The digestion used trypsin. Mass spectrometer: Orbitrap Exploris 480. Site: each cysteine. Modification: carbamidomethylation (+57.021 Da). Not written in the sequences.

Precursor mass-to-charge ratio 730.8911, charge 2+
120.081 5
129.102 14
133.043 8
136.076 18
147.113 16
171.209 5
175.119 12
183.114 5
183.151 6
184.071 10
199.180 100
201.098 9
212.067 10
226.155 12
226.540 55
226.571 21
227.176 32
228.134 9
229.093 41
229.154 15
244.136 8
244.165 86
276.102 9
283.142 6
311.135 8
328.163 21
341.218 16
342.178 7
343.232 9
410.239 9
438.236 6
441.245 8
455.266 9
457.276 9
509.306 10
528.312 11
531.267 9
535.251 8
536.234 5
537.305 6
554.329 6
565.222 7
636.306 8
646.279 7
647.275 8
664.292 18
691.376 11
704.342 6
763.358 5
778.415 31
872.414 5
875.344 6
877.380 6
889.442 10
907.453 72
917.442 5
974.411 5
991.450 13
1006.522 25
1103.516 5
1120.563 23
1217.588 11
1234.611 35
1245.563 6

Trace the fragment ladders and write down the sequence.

The precursor sits at m/z 730.8911 with charge 2+, so the neutral mass is 1459.768 Da.

From a start of water plus a proton (19.018), the y ions read from the C-terminal end:
y1 147.113: +128.095 = K
y2 244.165: +97.052 = P
y3 343.232: +99.067 = V
y4 457.276: +114.044 = N
y5 528.312: +71.036 = A
y6 691.376: +163.064 = Y
y7 778.415: +87.039 = S
y8 907.453: +129.038 = E
y9 1006.522: +99.069 = V
y10 1120.563: +114.041 = N
y11 1234.611: +114.048 = N
Step from the last y ion to MH+: 226.16 = maybe L/I + L/I

Reading the b ions from the N-terminus, with a proton (1.007) as the start:
b2 227.176: +226.169 = maybe L/I + L/I
b3 341.218: +114.042 = N
b4 455.266: +114.048 = N
b5 554.329: +99.063 = V

So far the sequence reads <gap 226.169>NNVESYANVPK, with masses in place of the unread parts.

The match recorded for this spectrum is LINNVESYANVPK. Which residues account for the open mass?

LI weighs 226.168, for the gap of 226.169.
Its calculated mass is 1459.767 Da, and the precursor gives 1459.768.

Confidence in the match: almost certain
Identified fragments: 199.18 (a_2), 244.17 (y_2), 907.45 (y_8), 229.09 (int NN), 1234.61 (y_11), 227.18 (b_2), 778.42 (y_7), 1006.52 (y_9), 1120.56 (y_10), 328.16 (int NNV), 136.08 (imm Y), 341.22 (b_3), 147.11 (y_1), 129.10 (y_1-18), 226.16 (y_2-18), 528.31 (y_5), 691.38 (y_6), 1217.59 (y_11-17), 889.44 (y_8-18), 343.23 (y_3), 228.13 (int IN), 455.27 (b_4), 201.10 (int NN-28), 457.28 (y_4), 441.25 (int INNV), 342.18 (int INN), 537.31 (b_5-17), 438.24 (b_4-17), 554.33 (b_5)